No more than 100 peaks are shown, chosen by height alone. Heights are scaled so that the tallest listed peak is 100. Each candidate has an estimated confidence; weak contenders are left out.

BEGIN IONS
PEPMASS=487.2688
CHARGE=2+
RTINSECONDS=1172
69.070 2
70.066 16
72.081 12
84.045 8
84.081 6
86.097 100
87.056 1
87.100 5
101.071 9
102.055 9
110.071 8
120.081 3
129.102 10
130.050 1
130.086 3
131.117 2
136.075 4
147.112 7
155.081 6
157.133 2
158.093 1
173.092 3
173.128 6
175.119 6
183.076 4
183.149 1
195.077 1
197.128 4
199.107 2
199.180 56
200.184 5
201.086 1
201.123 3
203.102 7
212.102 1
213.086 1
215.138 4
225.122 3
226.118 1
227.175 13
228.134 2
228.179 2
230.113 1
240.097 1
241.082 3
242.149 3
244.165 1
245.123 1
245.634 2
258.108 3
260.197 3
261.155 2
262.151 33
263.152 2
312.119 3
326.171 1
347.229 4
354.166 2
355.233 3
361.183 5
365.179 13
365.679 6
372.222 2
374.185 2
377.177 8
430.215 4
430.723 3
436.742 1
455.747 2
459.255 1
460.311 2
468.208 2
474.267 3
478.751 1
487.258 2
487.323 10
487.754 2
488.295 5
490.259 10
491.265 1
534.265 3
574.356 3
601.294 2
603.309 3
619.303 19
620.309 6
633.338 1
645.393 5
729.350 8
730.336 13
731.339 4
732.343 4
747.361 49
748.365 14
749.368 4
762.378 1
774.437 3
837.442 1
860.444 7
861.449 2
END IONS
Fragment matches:
L/I immonium: 86.10
a(2): 199.18
y(6): 747.36
y(2): 262.15
y(5): 619.30
y(6) 13C: 748.37
b(2): 227.18
y(6)-H2O²⁺: 365.18
y(6)-NH3: 730.34
y(4): 490.26
Q immonium: 101.07
E immonium: 102.06
y(6)-H2O: 729.35
E-H2O immonium: 84.05
y(3): 377.18
y(7): 860.44
y(1): 175.12
y(6)-H2O²⁺ 13C: 365.68
y(5) 13C: 620.31
L/I immonium 13C: 87.10
a(2) 13C: 200.18
y(6)-NH3 13C: 731.34
y(6) 13C2: 749.37
int(IQ): 242.15
y(7)²⁺: 430.72
b(3): 355.23
int(QE): 258.11
y(2) 13C: 263.15
y(5)-H2O: 601.29
y(4)²⁺: 245.63
y(7) 13C: 861.45
y(6)²⁺: 374.19
b(2) 13C: 228.18
y(1)-NH3: 158.09
y(4) 13C: 491.27
int(QE-CO): 230.11
y(2)-NH3: 245.12
int(QE-H2O): 240.10
p-NH3²⁺: 478.75
Putative peptide: IIQELDSR [99%]
Precursor mass error: -1.0 ppm; Share of listed intensity explained: 67%; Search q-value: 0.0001; Protein match: Serrate RNA effector molecule homolog (NEZAVI_LOCUS1492, A0A9P0E3L2); Neutral mass: 972.523 Da; Order not shown by the fragments: none

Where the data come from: The sample was sourced from Nezara viridula. Salivary gland proteomes of two phytophagous stink bugs, the invasive brown marmorated stink bug and the native southern green stink bug, were characterised by LC-MS/MS to compare salivary protein functions relevant to plant-insect interactions. This part of the dataset holds the southern green stink bug sample. Sample details: material: salivary glands; sex and stage: mature female; extract: soluble protein extract, trypsin digest. Digestion enzyme: trypsin. Instrument = Q Exactive Plus.